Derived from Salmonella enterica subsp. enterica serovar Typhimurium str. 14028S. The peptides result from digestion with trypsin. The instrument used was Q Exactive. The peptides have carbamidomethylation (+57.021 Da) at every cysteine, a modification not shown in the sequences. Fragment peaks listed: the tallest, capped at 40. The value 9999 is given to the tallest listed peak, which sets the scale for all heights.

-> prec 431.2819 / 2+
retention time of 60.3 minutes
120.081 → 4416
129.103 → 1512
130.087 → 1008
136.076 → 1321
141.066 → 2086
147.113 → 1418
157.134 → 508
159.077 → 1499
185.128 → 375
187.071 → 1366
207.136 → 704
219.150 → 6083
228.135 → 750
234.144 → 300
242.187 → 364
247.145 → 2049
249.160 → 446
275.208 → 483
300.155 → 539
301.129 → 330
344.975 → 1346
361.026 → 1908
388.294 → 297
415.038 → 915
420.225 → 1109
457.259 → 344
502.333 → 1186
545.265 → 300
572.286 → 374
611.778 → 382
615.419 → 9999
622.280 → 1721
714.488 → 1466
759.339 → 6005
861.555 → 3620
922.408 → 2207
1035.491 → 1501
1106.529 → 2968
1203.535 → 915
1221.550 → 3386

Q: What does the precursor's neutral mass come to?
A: 860.549 Da, where the mass equals 2 times (m/z − 1.00728).

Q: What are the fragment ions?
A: 147.113 (y1), 275.208 (y2), 388.294 (y3), 502.333 (y4), 615.419 (y5), 714.488 (y6), 247.145 (b2), 129.103 (y1-H2O), 130.087 (y1-NH3), 219.150 (a2), 861.555 (precursor), 228.135 (int(IN)), 242.187 (int(LK)), 120.081 (immonium F)

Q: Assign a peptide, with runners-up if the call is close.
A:
- FVINLKK, 99%